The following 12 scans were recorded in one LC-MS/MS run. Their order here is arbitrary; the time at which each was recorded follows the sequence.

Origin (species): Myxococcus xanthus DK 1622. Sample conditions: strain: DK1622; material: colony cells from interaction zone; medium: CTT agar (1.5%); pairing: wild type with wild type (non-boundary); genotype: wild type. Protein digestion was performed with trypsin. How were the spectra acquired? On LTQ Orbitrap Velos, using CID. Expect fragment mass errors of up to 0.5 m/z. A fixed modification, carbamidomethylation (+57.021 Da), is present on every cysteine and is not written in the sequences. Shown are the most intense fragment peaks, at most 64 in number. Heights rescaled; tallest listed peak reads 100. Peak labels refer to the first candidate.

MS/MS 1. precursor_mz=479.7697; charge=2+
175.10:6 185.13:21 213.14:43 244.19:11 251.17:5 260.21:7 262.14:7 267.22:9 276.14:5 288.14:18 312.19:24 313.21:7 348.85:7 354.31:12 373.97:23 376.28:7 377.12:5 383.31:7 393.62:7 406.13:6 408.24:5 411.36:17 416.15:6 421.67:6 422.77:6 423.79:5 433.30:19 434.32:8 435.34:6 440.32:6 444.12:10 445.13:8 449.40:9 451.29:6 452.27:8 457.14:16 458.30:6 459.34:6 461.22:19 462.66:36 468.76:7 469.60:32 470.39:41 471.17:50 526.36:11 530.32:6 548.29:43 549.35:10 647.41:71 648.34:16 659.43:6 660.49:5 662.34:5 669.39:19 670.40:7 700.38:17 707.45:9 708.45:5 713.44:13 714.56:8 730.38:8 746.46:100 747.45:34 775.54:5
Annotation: y(1) (175.10), a(2) (185.13), b(2) (213.14), y(2)-H2O (244.19), y(2) (262.14), b(3) (312.19), y(8)(2+) (373.97), y(4) (376.28), a(4) (383.31), b(4) (411.36), y(5) (433.30), y(5) 13C (434.32), precursor-H2O(2+) (471.17), b(5) (526.36), y(6)-H2O (530.32), y(6) (548.29), y(6) 13C (549.35), y(7) (647.41), y(7) 13C (648.34), y(8) (746.46), y(8) 13C (747.45)
First choice: VLVVDGGGSR
Reliability: 99%
Elution time: 42.1 minutes

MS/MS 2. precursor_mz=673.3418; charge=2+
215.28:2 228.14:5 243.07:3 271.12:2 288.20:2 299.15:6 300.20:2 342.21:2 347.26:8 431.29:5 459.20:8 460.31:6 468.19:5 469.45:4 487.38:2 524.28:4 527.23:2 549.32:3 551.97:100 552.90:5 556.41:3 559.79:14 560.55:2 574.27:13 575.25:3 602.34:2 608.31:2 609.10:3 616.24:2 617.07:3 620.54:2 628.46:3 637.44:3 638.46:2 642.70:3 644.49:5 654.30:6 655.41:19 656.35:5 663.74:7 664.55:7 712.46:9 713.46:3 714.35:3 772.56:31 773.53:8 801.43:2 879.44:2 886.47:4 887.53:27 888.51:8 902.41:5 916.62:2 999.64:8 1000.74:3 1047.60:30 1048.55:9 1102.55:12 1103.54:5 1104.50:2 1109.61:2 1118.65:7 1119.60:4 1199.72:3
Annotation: b(3) (228.14), a(4) (271.12), b(4) (299.15), y(3) (347.26), a(5) (431.29), b(5) (459.20), y(4) (460.31), y(9)(2+) (524.28), b(6)-H2O (556.41), y(10)(2+) (559.79), b(6) (574.27), b(6) 13C (575.25), precursor-H2O(2+) (664.55), y(7) (772.56), y(7) 13C (773.53), b(9) (886.47), y(8) (887.53), y(8) 13C (888.51), b(10) (999.64), b(10) 13C (1000.74), y(9) (1047.60), y(9) 13C (1048.55), y(10) (1118.65), y(10) 13C (1119.60), b(12) (1199.72)
First choice: GGIACDPSQLSIK
Reliability: 99%
Elution time: 59.0 minutes

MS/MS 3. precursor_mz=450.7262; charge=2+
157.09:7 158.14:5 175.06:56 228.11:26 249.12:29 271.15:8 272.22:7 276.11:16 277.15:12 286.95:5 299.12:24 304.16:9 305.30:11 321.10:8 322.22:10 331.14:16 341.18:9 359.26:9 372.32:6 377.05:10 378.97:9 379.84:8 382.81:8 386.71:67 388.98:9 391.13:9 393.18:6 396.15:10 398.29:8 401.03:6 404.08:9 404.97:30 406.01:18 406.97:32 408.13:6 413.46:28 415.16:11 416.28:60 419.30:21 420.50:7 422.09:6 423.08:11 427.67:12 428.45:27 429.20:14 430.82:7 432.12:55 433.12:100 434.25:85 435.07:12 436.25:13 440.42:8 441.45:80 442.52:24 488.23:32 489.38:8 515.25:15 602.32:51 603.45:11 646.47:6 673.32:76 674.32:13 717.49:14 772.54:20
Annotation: b(3) (228.11), a(4) (271.15), y(2) (276.11), b(4) (299.12), y(7)(2+) (386.71), y(3) (391.13), b(5)-NH3 (396.15), precursor-H2O(2+) (441.45), y(4) (488.23), y(4) 13C (489.38), y(5) (602.32), y(5) 13C (603.45), y(6) (673.32), y(6) 13C (674.32)
First choice: GAVANPDEK
Reliability: 99%
Elution time: 28.6 minutes

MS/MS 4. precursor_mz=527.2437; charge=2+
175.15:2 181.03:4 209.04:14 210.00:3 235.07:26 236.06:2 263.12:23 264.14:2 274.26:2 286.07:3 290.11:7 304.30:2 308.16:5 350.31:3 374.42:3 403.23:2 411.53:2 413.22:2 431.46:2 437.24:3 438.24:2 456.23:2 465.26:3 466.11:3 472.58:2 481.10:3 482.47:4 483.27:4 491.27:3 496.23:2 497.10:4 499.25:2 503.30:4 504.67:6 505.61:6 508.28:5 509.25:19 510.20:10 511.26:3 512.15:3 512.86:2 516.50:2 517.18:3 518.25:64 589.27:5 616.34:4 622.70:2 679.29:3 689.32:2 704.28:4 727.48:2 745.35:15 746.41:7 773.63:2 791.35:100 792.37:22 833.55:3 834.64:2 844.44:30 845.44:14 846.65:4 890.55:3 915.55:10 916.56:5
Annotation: y(1) (175.15), a(2) (235.07), b(2) (263.12), y(3) (403.23), b(4) (465.26), y(5) (589.27), y(6) (704.28), y(7) (791.35), y(7) 13C (792.37), y(8) (890.55)
First choice: YVSDADVER
Reliability: 99%
Elution time: 38.7 minutes

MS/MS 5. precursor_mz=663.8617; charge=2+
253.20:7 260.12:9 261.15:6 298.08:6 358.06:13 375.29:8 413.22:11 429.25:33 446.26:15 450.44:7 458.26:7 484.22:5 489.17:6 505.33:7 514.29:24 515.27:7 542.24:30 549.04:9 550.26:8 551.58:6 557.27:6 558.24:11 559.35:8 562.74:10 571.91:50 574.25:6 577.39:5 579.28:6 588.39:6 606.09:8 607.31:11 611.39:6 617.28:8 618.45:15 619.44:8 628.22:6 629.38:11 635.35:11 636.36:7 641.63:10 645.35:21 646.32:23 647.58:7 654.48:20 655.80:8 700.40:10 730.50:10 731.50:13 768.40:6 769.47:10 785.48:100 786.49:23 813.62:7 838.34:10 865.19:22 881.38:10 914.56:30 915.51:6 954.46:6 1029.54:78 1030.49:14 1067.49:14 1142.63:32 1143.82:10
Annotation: y(2) (260.12), b(3) (298.08), y(3) (375.29), b(4) (413.22), y(4)-NH3 (429.25), y(4) (446.26), a(5) (514.29), b(5) (542.24), y(5) (559.35), y(10)(2+) (571.91), y(11)(2+) (607.31), a(6) (611.39), y(7) (785.48), y(7) 13C (786.49), b(8) (881.38), y(8) (914.56), y(8) 13C (915.51), y(9) (1029.54), y(9) 13C (1030.49), b(10) (1067.49), y(10) (1142.63), y(10) 13C (1143.82)
First choice: IAIDEPEIADIK
Reliability: 99%
Elution time: 71.7 minutes

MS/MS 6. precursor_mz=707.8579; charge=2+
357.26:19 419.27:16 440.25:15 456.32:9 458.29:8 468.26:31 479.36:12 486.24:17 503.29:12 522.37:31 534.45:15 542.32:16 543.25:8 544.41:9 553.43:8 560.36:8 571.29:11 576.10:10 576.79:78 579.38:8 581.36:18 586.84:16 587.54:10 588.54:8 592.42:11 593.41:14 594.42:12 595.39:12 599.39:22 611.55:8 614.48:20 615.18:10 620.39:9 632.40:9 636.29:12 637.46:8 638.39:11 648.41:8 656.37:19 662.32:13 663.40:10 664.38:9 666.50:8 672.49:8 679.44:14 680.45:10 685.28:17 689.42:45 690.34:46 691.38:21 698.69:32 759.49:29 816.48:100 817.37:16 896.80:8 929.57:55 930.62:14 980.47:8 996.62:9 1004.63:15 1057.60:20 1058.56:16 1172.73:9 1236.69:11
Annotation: y(3) (419.27), a(4) (458.29), b(4)-H2O (468.26), b(4) (486.24), y(4) (534.45), b(5)-H2O (581.36), y(10)(2+) (586.84), b(5) (599.39), b(6)-H2O (638.39), b(6) (656.37), y(5) (662.32), precursor-H2O(2+) (698.69), y(6) (759.49), y(7) (816.48), y(7) 13C (817.37), y(8) (929.57), y(8) 13C (930.62), b(9) (996.62), y(10) (1172.73)
First choice: EIGWLGPQDPFR
Reliability: 99%
Elution time: 88.6 minutes

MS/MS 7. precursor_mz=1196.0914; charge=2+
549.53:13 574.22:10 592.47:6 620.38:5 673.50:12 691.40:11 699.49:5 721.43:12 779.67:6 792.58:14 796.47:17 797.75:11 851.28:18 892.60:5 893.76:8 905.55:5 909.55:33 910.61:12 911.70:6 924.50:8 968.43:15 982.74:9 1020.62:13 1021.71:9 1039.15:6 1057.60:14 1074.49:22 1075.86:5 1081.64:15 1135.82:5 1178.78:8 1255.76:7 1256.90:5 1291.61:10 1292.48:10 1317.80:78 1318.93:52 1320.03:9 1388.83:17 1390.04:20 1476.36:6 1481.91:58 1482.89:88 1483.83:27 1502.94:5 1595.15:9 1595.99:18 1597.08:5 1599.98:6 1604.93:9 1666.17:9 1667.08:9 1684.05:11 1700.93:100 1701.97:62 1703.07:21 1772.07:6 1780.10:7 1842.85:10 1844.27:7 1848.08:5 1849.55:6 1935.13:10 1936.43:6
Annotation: y(4) (549.53), y(5) (620.38), b(6)-H2O (673.50), b(6) (691.40), y(6) (721.43), y(7) (792.58), y(16)(2+) (851.28), y(8) (905.55), y(17)(2+) (924.50), y(9) (1020.62), y(9) 13C (1021.71), b(10)-NH3 (1057.60), b(10) (1074.49), y(12) (1317.80), y(12) 13C (1318.93), y(13) (1388.83), y(14) (1502.94), b(15) (1599.98), y(16) (1700.93), y(16) 13C (1701.97), b(17) (1772.07), b(18) (1842.85), y(17) (1848.08), y(18) (1935.13)
First choice: VEEVSFPTNAPEADIATAFINR
Reliability: 99%
Elution time: 92.2 minutes

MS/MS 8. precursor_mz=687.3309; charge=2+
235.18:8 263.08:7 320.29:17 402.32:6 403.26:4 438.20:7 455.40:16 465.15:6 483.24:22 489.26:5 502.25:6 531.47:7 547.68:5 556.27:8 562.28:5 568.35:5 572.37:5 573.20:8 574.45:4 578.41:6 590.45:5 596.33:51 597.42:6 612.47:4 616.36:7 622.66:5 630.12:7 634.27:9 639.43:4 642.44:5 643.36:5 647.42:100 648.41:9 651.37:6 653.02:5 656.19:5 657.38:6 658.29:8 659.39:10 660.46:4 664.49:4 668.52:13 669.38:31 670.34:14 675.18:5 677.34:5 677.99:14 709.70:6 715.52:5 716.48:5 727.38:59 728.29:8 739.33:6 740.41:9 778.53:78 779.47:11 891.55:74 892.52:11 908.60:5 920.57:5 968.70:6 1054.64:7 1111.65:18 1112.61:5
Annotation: a(2) (235.18), b(2) (263.08), b(3) (320.29), y(3) (403.26), a(4) (455.40), b(4)-H2O (465.15), b(4) (483.24), a(5) (568.35), b(5)-H2O (578.41), b(5) (596.33), b(5) 13C (597.42), y(5) (647.42), y(5) 13C (648.41), b(6) (727.38), b(6) 13C (728.29), y(6) (778.53), y(6) 13C (779.47), y(7) (891.55), y(7) 13C (892.52), y(8) (1054.64), y(9) (1111.65), y(9) 13C (1112.61)
First choice: DFGYLMPFLDR
Reliability: 99%
Elution time: 98.1 minutes

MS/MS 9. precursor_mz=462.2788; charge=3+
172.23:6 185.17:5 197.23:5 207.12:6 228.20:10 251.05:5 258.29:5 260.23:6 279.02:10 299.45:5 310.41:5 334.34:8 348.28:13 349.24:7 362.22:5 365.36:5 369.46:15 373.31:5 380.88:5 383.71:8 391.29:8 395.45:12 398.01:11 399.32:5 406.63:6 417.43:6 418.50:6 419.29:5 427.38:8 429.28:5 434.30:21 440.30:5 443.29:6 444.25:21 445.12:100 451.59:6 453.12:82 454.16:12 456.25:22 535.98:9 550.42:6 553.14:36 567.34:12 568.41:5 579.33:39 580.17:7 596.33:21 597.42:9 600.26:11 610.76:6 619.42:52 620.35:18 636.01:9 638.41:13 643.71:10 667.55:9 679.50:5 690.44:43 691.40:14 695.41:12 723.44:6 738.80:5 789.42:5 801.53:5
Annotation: b(2) (228.20), y(2) (260.23), b(7)(2+) (348.28), b(8)(2+) (383.71), y(7)(2+) (395.45), y(8)(2+) (453.12), y(11)(2+) (579.33), b(6) (596.33), b(6) 13C (597.42), y(5) (619.42), y(5) 13C (620.35), y(12)(2+) (643.71), y(6) (690.44), y(6) 13C (691.40), b(7) (695.41), y(7) (789.42)
First choice: VKPGVDVAYPVLK
Reliability: 99%
Elution time: 61.6 minutes

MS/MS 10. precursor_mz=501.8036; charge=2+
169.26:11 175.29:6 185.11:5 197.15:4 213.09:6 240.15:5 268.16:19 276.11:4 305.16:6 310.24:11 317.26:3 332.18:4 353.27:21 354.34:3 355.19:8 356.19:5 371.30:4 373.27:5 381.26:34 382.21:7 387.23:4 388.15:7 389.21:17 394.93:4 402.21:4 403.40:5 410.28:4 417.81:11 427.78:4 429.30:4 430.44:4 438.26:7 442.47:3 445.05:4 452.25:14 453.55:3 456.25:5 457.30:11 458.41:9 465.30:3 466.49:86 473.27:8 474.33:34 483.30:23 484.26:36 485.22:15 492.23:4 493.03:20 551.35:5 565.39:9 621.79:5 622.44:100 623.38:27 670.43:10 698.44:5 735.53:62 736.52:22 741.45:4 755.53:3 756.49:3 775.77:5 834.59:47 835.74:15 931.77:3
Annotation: b(2) (169.26), a(3) (240.15), b(3) (268.16), y(3) (305.16), a(4) (353.27), b(4) (381.26), b(4) 13C (382.21), y(8)(2+) (417.81), b(5) (438.26), y(4) (452.25), y(9)-H2O(2+) (457.30), y(9)(2+) (466.49), precursor-H2O(2+) (493.03), b(6) (551.35), y(5) (565.39), y(6) (622.44), y(6) 13C (623.38), b(7) (698.44), y(7) (735.53), y(7) 13C (736.52), b(8) (755.53), y(8) (834.59), y(8) 13C (835.74)
First choice: APVLGIFGTK
Reliability: 99%
Elution time: 76.2 minutes

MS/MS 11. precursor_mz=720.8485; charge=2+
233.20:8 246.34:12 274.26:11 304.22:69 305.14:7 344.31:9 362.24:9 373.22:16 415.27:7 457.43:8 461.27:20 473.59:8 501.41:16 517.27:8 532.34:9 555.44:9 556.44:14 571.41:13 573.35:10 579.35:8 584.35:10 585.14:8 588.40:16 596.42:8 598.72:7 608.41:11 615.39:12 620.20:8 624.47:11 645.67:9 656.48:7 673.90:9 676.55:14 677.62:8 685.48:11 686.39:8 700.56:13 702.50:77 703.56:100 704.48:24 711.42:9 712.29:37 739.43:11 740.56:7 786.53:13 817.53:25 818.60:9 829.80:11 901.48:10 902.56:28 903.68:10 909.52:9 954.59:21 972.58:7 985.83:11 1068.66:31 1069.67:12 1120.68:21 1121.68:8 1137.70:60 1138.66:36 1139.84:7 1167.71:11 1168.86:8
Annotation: a(2) (246.34), b(2) (274.26), y(2) (304.22), b(3) (373.22), y(4) (532.34), y(10)(2+) (584.35), a(5) (596.42), b(5) (624.47), y(6)-NH3 (685.48), y(6) (702.50), precursor-H2O(2+) (712.29), b(6) (739.43), b(6) 13C (740.56), y(7) (817.53), y(7) 13C (818.60), b(8) (909.52), y(8) (954.59), y(9) (1068.66), y(9) 13C (1069.67), b(10)-NH3 (1120.68), b(10)-NH3 13C (1121.68), b(10) (1137.70), b(10) 13C (1138.66), y(10) (1167.71), y(10) 13C (1168.86)
First choice: CLVNHDGILDER
Reliability: 99%
Elution time: 55.7 minutes

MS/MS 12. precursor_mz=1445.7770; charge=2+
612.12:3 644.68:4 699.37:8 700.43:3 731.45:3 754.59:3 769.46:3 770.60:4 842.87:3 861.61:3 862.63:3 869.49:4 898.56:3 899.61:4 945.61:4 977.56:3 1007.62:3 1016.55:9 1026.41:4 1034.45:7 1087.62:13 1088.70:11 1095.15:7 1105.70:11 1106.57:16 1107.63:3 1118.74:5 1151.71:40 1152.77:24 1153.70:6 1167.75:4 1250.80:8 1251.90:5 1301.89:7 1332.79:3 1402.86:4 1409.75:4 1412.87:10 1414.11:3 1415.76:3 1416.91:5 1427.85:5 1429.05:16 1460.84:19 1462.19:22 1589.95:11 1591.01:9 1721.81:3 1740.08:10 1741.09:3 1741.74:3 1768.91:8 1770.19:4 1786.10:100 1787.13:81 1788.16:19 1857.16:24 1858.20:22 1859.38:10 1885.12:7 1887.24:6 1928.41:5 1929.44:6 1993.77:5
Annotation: y(6) (699.37), y(6) 13C (700.43), y(7) (770.60), b(8) (862.63), y(8) (898.56), b(9)-H2O (945.61), b(10)-H2O (1016.55), b(10) (1034.45), b(11)-H2O (1087.62), b(11)-H2O 13C (1088.70), b(11) (1105.70), y(11) (1151.71), y(11) 13C (1152.77), y(23)(2+) (1167.75), y(12) (1250.80), y(12) 13C (1251.90), b(13) (1301.89), b(14)-H2O (1412.87), y(14) (1460.84), y(15) (1589.95), y(15) 13C (1591.01), b(17)-H2O (1721.81), b(17) (1740.08), b(17) 13C (1741.09), a(18) or y(17)-NH3 (1768.91), y(17) (1786.10), y(17) 13C (1787.13), y(18) (1857.16), y(18) 13C (1858.20)
First choice: VEQEASAFTAAPVEPLVGPVQAPLVNTR
Reliability: 99%
Elution time: 87.2 minutes